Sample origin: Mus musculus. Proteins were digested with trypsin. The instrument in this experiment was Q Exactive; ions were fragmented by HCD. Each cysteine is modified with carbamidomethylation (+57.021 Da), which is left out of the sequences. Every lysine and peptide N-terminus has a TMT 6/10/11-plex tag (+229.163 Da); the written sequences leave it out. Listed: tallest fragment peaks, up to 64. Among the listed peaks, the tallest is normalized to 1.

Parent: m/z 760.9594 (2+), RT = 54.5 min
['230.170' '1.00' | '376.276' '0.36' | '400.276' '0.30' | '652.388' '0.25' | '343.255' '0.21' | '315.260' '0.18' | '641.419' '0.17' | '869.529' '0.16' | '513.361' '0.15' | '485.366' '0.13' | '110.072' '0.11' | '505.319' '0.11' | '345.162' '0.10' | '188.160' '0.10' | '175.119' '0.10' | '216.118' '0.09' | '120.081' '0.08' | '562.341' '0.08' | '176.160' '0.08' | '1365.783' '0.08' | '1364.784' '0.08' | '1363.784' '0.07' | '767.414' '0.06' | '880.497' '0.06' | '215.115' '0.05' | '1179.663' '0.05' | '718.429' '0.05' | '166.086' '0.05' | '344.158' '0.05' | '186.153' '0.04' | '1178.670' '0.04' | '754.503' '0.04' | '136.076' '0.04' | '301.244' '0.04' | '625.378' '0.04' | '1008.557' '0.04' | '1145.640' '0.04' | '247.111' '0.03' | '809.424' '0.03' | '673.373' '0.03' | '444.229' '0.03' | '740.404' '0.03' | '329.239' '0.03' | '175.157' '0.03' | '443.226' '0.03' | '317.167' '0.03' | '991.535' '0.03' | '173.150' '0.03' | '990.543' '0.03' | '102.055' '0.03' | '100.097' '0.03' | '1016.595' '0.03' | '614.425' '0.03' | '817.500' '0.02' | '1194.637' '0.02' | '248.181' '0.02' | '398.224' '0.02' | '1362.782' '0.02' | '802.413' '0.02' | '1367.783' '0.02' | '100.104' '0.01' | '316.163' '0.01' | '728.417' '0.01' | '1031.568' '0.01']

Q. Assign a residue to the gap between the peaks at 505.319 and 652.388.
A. The separation is 147.069, consistent with phenylalanine (F) at residue mass 147.068.

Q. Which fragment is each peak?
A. 376.276 y1+ | 505.319 y2+ | 652.388 y3+ | 767.414 y4+ | 880.497 y5+ | 1008.557 y6+ | 1178.670 y8+ | 343.255 b1+ | 400.276 b2+ | 513.361 b3+ | 641.419 b4+ | 754.503 b5+ | 869.529 b6+ | 1016.595 b7+ | 1145.640 b8+ | 990.543 y6-H2O+ | 991.535 y6-NH3+ | 315.260 a1+ | 485.366 a3+ | 102.055 imm E | 120.081 imm F | 230.170 intact tag | 1179.663 y8+ 13C

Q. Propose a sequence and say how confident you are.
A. LGIQLDFEK
Est. probability: 99%
Alternatives: none in contention

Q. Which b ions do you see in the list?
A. b1, b2, b3, b4, b5, b6, b7 and b8.

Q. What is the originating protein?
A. Structural maintenance of chromosomes protein 1A (Smc1a, Q9CU62), residues 817 to 825.

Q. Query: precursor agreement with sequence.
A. Computed m/z 760.9581, giving +1.8 ppm error.

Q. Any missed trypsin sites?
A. None were missed.